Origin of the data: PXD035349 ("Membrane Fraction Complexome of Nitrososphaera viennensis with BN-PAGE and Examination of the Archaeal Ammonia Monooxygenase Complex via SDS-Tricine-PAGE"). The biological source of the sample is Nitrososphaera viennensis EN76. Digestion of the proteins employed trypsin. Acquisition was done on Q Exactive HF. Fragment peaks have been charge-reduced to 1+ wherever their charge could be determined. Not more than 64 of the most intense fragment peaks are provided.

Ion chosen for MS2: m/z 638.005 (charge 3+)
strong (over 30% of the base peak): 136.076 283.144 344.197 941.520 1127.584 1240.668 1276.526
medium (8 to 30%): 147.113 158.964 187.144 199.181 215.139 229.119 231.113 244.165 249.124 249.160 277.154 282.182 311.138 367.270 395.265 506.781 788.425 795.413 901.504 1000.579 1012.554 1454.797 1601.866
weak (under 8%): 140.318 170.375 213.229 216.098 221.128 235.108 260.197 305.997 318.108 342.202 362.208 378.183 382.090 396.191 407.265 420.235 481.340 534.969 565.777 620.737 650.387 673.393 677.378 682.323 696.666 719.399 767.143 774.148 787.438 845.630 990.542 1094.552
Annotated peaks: {"y1": 147.113, "y2": 260.197, "y3": 407.265, "y5": 650.387, "y6": 787.438, "y8": 941.520, "y9": 1012.554, "y9++": 506.781, "y10": 1127.584, "y11": 1240.668, "y12++": 677.378, "y13": 1454.797, "y14": 1601.866, "b2": 311.138, "a2": 283.144, "internal-TL-CO": 187.144, "internal-TL": 215.139, "internal-FT-CO": 221.128, "internal-ID": 229.119, "internal-FT-H2O": 231.113, "internal-FT": 249.124, "internal-LID": 342.202, "internal-FTL-H2O": 344.197, "internal-FTL": 362.208, "internal-FFT-H2O": 378.183, "internal-FFT": 396.191, "internal-PGHK": 420.235, "immonium Y": 136.076}
Ranked matches:
- YFFTLIDAPGHKDFIK: secure
Modified residues: none | Chemical formula: C94H134N20O23 | Monoisotopic mass: 1910.9931 Da | Order not fixed by the main ion series: Y1-F2, P9-G10, K12-D13